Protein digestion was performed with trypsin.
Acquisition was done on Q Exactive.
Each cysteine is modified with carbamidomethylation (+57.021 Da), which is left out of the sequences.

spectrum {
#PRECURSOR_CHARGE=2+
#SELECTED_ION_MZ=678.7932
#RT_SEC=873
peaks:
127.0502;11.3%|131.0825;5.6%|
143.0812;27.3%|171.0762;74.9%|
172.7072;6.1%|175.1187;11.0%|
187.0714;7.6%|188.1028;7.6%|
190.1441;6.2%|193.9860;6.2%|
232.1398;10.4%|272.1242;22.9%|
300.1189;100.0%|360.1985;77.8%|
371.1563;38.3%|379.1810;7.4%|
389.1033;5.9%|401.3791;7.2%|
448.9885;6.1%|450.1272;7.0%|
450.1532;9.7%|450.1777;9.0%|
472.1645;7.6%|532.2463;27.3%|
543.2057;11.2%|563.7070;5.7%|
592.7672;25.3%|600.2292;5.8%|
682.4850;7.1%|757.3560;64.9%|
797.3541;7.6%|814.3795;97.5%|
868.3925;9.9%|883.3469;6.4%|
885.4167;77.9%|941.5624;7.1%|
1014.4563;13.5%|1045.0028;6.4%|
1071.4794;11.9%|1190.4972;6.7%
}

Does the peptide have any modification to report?
Yes. Reportable: oxidation on P3.

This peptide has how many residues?
A total of 14 residues.

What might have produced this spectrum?
GDP(ox)GEAGPQGDQGR (90%)

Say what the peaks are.
mz,ion
143.0812,internal-P(ox)G-CO
171.0762,internal-P(ox)G
175.1187,y1
187.0714,internal-GE
232.1398,y2
300.1189,internal-P(ox)GE
360.1985,y3
371.1563,internal-P(ox)GEA
379.1810,y7++
472.1645,b5
532.2463,y5
543.2057,b6
592.7672,y12++
600.2292,b7
757.3560,y7
797.3541,y8-NH3
814.3795,y8
868.3925,y9-NH3
885.4167,y9
1014.4563,y10
1071.4794,y11

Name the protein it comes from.
Collagen alpha-1(VI) chain (COL6A1, P12109), residues 443 to 456.

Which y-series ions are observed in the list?
y1, y2, y3, y5, y7, y8, y9, y10, y11 and y12.

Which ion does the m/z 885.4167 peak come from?
Identity of m/z 885.4167: y9 - the last 9 residues (AGPQGDQGR), charge 1+.

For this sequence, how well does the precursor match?
The theoretical m/z is 678.7924, which gives an error of +1.2 ppm.